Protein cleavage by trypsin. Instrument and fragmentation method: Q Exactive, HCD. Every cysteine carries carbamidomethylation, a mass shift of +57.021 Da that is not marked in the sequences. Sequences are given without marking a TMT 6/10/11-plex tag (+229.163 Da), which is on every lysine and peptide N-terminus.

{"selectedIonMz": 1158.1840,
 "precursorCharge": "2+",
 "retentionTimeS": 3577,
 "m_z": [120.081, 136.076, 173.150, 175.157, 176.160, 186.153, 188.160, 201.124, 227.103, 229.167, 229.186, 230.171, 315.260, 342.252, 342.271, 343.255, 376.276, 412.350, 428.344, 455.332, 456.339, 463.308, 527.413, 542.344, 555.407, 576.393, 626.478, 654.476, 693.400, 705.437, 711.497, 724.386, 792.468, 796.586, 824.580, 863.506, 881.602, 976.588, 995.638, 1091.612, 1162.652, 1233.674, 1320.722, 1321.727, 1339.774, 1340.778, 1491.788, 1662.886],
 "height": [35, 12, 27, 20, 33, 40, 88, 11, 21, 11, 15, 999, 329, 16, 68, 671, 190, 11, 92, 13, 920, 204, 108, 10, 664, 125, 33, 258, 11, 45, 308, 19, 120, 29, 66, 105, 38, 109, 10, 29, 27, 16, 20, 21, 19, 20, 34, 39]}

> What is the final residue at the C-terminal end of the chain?
Residue: lysine (K).

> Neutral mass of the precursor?
2314.353 Da. Working: subtract the proton mass 1.00728 from the m/z, then multiply by 2.

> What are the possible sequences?
ILVVGIGNSAADIASELSK (firm)

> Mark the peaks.
201.124 internal LS | 230.171 intact tag | 315.260 a_1 | 343.255 b_1 | 376.276 y_1 | 428.344 a_2 | 456.339 b_2 | 463.308 y_2 | 527.413 a_3 | 555.407 b_3 | 576.393 y_3 | 626.478 a_4 | 654.476 b_4 | 705.437 y_4 | 711.497 b_5 | 792.468 y_5 | 796.586 a_6 | 824.580 b_6 | 863.506 y_6 | 881.602 b_7 | 976.588 y_7 | 995.638 b_8 | 1091.612 y_8 | 1162.652 y_9 | 1320.722 y_11 | 1321.727 y_11 M+1 | 1339.774 b_12 | 1340.778 b_12 M+1 | 1491.788 y_13

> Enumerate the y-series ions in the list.
y1, y2, y3, y4, y5, y6, y7, y8, y9, y11 and y13.

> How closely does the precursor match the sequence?
That is an error of +0.9 ppm, since the calculated m/z is 1158.1830.

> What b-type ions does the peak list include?
b1, b2, b3, b4, b5, b6, b7, b8 and b12.

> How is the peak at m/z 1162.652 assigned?
The ion y_9 gives the peak at m/z 1162.652; it corresponds to the last 9 residues (ADIASELSK), charge 1+.